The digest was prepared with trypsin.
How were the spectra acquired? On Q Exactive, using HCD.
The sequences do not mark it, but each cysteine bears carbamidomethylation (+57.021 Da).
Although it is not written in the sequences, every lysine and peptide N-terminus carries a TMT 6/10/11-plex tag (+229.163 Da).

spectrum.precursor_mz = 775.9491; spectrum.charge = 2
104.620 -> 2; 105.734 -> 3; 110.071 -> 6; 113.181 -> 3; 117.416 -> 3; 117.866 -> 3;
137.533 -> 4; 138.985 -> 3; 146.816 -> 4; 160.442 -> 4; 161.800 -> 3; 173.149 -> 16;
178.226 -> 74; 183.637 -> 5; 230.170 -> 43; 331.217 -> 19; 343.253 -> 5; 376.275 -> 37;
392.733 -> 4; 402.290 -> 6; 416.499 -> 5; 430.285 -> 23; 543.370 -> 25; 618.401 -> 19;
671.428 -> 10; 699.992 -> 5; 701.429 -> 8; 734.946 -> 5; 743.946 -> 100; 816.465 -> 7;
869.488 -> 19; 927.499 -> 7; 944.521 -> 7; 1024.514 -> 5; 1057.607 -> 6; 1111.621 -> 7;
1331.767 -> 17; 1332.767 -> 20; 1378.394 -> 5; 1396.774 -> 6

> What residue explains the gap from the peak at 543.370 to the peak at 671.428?
The gap amounts to 128.058; the matching residue is glutamine (Q) at residue mass 128.059.

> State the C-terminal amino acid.
K (lysine).

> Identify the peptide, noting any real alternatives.
TVLQM[Oxidation]DELK (0.99)

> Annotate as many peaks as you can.
tag ion (230.17) | b1 (331.22) | y1 (376.28) | a2 (402.29) | b2 (430.29) | b3 (543.37) | y3 (618.40) | b4 (671.43) | prec-CH4SO++ (743.95) | y5-CH4SO (816.47) | b6-CH4SO (869.49) | y6-CH4SO (944.52) | y7-CH4SO (1057.61) | b8-CH4SO (1111.62)